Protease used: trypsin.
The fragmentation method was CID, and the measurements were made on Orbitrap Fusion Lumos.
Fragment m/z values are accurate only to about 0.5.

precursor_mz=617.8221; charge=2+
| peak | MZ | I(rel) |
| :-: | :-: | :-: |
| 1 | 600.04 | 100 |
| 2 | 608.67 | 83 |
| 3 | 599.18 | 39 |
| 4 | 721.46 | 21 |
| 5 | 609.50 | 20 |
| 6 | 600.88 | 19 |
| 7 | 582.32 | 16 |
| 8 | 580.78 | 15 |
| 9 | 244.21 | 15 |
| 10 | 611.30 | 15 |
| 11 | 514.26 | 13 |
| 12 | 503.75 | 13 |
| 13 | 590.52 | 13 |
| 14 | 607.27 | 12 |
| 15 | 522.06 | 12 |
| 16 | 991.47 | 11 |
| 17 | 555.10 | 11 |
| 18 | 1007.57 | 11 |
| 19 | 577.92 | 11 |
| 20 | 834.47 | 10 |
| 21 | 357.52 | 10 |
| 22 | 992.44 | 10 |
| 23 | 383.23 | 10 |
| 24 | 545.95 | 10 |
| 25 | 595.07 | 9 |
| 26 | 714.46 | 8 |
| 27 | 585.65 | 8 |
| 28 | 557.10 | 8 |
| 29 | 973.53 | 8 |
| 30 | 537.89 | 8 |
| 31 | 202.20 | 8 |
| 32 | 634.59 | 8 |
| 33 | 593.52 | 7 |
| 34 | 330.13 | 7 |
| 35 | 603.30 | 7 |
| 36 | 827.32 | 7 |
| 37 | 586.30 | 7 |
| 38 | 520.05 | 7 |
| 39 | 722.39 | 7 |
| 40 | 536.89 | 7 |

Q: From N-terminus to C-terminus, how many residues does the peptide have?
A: 11 amino acid residues.

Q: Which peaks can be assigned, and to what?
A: 244.21 is y2 +PK, 721.46 is y6, 834.47 is y7 +L, 503.75 is y9^2+ +TA, 330.13 is b3 +DLT, 514.26 is b5 +AL, 991.47 is b9, 383.23 is b4-18, 973.53 is b9-18, 608.67 is prec-18^2+, 722.39 is y6 iso1

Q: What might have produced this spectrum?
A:
1. DLTALSNM(+31.99)LPK 90%

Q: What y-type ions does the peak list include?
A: y2, y6, y7 and y9.

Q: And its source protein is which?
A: Aminopeptidase N (ANPEP, P15144, Homo sapiens), residues 242 to 252.